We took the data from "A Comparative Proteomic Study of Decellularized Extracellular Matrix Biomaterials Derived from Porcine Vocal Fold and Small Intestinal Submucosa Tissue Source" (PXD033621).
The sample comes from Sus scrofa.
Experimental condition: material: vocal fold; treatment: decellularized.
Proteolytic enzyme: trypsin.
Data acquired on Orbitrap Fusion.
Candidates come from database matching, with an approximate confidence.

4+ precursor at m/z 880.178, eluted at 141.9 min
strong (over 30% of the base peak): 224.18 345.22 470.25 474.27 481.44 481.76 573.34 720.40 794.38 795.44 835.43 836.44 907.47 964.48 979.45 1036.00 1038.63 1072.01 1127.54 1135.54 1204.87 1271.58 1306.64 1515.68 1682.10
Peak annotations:
ion	m/z
y3 +GLR	345.22
y4 +E	474.27
y5 +V	573.34
y6 +F	720.40
y7 +D	835.43
y8 +E	964.48
y9 +Y	1127.54
y11 +GS	1271.58
y17(2+)	979.45
y18(2+) +I	1036.00
b6	794.38
b7 +L	907.47
b9 +PM	1135.54
int PMLQ	470.25
y7 isotope	836.44
Top hit: IEFEQFLPMLQAISNNKDQGSYEDFVEGLR
Confidence: 90%
Not ruled out: none found
Mods: none
Calculated monoisotopic mass: 3516.6871 Da
Explained intensity: 70%
Bond coverage: 13 of 29
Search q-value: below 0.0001
Precursor neutral mass: 3516.683 Da